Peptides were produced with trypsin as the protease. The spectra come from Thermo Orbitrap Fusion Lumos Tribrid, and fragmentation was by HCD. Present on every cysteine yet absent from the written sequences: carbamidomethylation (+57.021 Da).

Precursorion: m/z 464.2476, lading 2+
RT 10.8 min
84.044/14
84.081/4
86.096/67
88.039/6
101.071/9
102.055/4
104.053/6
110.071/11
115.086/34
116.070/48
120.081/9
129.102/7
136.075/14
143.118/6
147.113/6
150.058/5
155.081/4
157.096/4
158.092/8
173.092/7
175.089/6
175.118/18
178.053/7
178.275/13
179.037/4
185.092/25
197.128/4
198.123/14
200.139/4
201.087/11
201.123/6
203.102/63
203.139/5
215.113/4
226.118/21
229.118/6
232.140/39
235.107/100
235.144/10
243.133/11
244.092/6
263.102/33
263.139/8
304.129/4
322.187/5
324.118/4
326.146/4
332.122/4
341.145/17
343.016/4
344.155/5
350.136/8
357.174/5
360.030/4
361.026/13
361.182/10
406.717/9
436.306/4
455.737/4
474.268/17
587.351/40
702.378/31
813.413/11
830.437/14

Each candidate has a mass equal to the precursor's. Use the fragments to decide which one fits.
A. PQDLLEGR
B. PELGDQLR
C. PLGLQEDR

A = PQDLLEGR.

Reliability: secure, 99%
Explained peaks:
84.044  Imm-E-H2O
86.096  Imm-L/I
88.039  Imm-D
101.071  Imm-Q
102.055  Imm-E
158.092  y1-NH3
175.118  y1
198.123  a2
215.113  y2-NH3
226.118  b2
232.140  y2
324.118  b3-NH3
341.145  b3
344.155  y3-NH3
357.174  int. QDL
361.182  y3
406.717  y7-H2O++
455.737  parent-NH3++
474.268  y4
587.351  y5
702.378  y6
813.413  y7-NH3
830.437  y7